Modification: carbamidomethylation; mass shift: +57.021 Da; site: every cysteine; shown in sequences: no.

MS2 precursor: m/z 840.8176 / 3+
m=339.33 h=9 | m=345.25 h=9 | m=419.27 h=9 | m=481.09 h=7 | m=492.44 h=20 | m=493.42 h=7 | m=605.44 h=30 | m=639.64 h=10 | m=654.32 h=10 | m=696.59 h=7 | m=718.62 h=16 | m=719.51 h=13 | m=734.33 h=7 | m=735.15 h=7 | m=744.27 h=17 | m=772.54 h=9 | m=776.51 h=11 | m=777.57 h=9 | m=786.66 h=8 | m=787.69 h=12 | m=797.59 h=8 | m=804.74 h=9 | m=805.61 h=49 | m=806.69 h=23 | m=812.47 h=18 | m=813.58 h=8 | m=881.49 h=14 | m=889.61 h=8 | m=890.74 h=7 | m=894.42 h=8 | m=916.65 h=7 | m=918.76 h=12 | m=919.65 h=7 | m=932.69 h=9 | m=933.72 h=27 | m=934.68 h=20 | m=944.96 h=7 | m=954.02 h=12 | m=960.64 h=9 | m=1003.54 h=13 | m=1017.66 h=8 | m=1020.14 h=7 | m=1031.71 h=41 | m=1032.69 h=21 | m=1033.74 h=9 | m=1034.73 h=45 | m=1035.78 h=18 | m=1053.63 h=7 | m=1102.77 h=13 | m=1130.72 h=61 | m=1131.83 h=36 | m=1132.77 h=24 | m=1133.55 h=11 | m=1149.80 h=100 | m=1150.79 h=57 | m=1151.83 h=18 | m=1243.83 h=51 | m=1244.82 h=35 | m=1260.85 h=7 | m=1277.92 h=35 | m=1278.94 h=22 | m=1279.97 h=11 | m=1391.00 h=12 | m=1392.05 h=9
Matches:
- FDRPFLIAAVLKDTQSIIFLGR (confidence 0.99)
Mods: none
Theoretical neutral mass: 2519.4264 Da
Precursor mass error: +1.8 ppm
Bonds covered: 16 of 21
Fragment annotation: 345.25 = y3, 419.27 = b3, 481.09 = b8 2+, 492.44 = y4, 493.42 = y4 isotope, 605.44 = y5, 639.64 = y11 2+, 718.62 = y6, 744.27 = b13 2+, 776.51 = b6, 787.69 = y7-H2O, 805.61 = y7, 806.69 = y7 isotope, 889.61 = b7, 916.65 = y8-NH3, 932.69 = a8, 933.72 = y8, 934.68 = y8 isotope, 960.64 = b8, 1003.54 = y18 2+, 1017.66 = y9-NH3, 1031.71 = b9, 1032.69 = b9 isotope, 1034.73 = y9, 1035.78 = y9 isotope, 1102.77 = a10, 1130.72 = b10, 1131.83 = b10 isotope, 1149.80 = y10, 1150.79 = y10 isotope, 1243.83 = b11, 1244.82 = b11 isotope, 1260.85 = y11-NH3, 1277.92 = y11, 1278.94 = y11 isotope, 1391.00 = y12, 1392.05 = y12 isotope

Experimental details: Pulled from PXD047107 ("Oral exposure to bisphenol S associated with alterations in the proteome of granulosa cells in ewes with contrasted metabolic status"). The biological material was derived from Ovis aries. Experimental condition: strain: Ile-de-France; material: granulosa cells from preovulatory follicles; fraction: gel band 2. Proteins were proteolysed with trypsin. The measurements were made on LTQ Orbitrap Velos. The fragment scans are low resolution (about ±0.5 m/z).